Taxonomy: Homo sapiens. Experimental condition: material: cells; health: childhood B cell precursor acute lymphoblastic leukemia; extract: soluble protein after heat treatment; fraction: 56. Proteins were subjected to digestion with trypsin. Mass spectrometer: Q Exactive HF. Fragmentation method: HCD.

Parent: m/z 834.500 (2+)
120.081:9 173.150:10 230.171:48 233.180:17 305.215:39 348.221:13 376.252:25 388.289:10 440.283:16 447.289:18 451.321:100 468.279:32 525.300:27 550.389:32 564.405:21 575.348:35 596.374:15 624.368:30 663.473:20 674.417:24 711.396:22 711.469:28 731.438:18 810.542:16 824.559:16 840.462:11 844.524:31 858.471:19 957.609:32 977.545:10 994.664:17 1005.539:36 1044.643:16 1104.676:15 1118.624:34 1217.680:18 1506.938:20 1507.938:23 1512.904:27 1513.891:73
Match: (+304.21)-YGVSFFLVK(+304.21) (confidence 0.90)
PTMs: a TMTpro tag on the N-terminus and a TMTpro tag on K9
Elemental formula: C70[13C]14H128N12[15N]4O18
Explained intensity: 52%
Cleavages seen: 8 of 8
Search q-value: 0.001
Precursor neutral mass: 1666.985 Da
Peptide ends: one end was not made by the enzyme
Order taken from the database: none
Assignments:
120.081 9 immonium F
173.150 10 none
230.171 48 none
233.180 17 none
305.215 39 whole tag
348.221 13 none
376.252 25 none
388.289 10 none
440.283 16 a1
447.289 18 none
451.321 100 y1
468.279 32 b1
525.300 27 b2
550.389 32 y2
564.405 21 none
575.348 35 none
596.374 15 a3
624.368 30 b3
663.473 20 y3
674.417 24 none
711.396 22 b4
711.469 28 none
731.438 18 none
810.542 16 y4
824.559 16 none
840.462 11 b5-H2O
844.524 31 none
858.471 19 b5
957.609 32 y5
977.545 10 a6
994.664 17 none
1005.539 36 b6
1044.643 16 y6
1104.676 15 none
1118.624 34 b7
1217.680 18 b8
1506.938 20 none
1507.938 23 none
1512.904 27 none
1513.891 73 none